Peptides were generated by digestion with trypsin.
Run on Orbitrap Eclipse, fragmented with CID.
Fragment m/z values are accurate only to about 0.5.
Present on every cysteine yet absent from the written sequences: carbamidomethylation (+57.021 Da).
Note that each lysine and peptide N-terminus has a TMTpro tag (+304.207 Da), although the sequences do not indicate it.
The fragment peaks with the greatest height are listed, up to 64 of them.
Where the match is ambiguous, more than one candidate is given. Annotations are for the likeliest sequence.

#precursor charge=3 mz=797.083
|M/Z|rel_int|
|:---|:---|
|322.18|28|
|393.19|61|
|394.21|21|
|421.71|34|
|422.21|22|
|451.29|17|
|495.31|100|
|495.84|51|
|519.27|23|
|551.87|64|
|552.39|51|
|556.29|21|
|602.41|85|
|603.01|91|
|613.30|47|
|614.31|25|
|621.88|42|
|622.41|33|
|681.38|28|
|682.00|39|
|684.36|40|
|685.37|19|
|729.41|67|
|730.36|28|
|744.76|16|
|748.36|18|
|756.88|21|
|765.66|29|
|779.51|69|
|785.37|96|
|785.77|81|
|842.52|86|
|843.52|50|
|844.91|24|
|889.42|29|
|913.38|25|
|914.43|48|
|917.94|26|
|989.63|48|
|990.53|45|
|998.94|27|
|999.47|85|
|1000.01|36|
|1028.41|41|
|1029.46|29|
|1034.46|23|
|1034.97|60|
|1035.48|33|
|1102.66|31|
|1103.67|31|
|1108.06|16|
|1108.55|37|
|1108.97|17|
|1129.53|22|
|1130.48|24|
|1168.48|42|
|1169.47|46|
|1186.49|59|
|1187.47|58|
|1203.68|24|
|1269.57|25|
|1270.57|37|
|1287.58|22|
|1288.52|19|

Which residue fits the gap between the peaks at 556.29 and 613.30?
The gap is 57.01, which matches glycine (G), residue mass 57.02.

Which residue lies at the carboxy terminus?
Arginine (R)

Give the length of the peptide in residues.
The peptide is 19 residues long.

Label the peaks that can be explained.
* 322.18 = y2+
* 393.19 = y3+
* 556.29 = y4+
* 613.30 = y5+
* 684.36 = y6+
* 913.38 = y8+
* 1028.41 = y9+
* 1129.53 = y10+
* 1186.49 = y11+
* 1287.58 = y12+
* 519.27 = b2+
* 729.41 = b4+
* 842.52 = b5+
* 989.63 = b6+
* 1102.66 = b7+
* 1203.68 = b8+
* 681.38 = b10++
* 889.42 = b14++
* 917.94 = b15++
* 999.47 = b16++
* 1034.97 = b17++
* 1108.55 = b18++
* 1269.57 = y12-H2O+
* 621.88 = b9-H2O++
* 394.21 = y3+ isotope
* 614.31 = y5+ isotope
* 685.37 = y6+ isotope
* 730.36 = b4+ isotope
* 843.52 = b5+ isotope
* 1029.46 = y9+ isotope
* 1288.52 = y12+ isotope

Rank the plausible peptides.
DVPIIFLTGTDNDAGYAFR
Certainty: almost certain

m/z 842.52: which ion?
What appears at m/z 842.52 is b5+, namely the first 5 residues (DVPII), charge 1+.